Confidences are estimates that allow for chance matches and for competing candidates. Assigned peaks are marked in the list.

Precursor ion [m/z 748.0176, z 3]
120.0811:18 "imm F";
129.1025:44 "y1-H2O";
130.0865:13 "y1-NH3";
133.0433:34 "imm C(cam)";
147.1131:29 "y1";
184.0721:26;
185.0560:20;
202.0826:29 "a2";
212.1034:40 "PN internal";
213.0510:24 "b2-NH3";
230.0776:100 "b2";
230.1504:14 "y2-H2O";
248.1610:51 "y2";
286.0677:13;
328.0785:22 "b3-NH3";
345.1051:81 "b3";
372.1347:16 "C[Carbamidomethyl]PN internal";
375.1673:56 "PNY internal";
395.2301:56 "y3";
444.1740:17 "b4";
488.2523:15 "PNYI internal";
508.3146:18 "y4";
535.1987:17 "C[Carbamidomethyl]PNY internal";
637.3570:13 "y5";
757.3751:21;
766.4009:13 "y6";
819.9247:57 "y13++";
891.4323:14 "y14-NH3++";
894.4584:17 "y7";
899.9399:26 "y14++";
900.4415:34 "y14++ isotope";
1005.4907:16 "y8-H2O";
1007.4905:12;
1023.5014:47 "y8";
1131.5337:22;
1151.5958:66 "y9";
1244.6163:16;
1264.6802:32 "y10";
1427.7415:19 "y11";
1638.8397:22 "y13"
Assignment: N[Deamidated]NDVC[Carbamidomethyl]PNYIKEQEEIFTK
Estimated confidence: about even
Other contenders: NN[Deamidated]DVC[Carbamidomethyl]PNYIKEQEEIFTK - about even
The peaks do not settle the modification site.
Observed mass: 2241.031 Da

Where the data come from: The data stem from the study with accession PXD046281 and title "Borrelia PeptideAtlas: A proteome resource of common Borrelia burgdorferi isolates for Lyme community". Sample origin: Borreliella burgdorferi.